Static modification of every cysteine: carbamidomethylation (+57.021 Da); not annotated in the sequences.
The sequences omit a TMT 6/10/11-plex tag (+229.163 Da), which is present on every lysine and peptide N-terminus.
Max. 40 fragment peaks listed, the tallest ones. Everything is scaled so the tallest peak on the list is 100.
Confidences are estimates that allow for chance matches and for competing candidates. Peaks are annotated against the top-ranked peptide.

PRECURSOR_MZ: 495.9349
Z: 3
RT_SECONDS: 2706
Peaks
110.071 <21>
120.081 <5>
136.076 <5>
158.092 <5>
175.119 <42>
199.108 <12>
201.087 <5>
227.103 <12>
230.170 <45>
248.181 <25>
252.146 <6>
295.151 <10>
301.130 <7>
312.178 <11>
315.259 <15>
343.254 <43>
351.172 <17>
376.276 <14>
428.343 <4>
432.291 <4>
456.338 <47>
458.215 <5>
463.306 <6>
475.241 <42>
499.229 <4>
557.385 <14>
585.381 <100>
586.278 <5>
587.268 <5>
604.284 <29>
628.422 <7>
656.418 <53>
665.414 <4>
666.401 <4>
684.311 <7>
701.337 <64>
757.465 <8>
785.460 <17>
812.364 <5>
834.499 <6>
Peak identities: 110.071 (immonium H); 136.076 (immonium Y); 158.092 (y1-NH3); 175.119 (y1); 199.108 (internal EP-CO); 201.087 (internal EA); 227.103 (internal EP); 230.170 (cleaved tag); 295.151 (y2-NH3); 301.130 (internal YH); 312.178 (y2); 315.259 (a1); 343.254 (b1); 351.172 (y5++); 428.343 (a2); 456.338 (b2); 458.215 (y3-NH3); 475.241 (y3); 557.385 (a3); 585.381 (b3); 586.278 (y4-H2O); 604.284 (y4); 628.422 (a4); 656.418 (b4); 684.311 (y5-NH3); 701.337 (y5); 757.465 (a5); 785.460 (b5); 812.364 (y6-H2O)
Proposed sequence: LLEAEPEYHR
Certainty: 0.99
Calculated monoisotopic mass: 1484.7826 Da
Intensity explained: 89%
Cleavages seen: 9 of 9
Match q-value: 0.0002
Protein: KICSTOR complex protein ITFG2 (Itfg2, Q91WI7)
Residues: 393-402
Organism: Mus musculus
Observed mass: 1484.783 Da

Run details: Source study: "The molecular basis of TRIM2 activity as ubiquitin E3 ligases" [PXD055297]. The study covers Homo sapiens and Mus musculus. Proteolytic enzyme: trypsin. The data were collected using HCD fragmentation.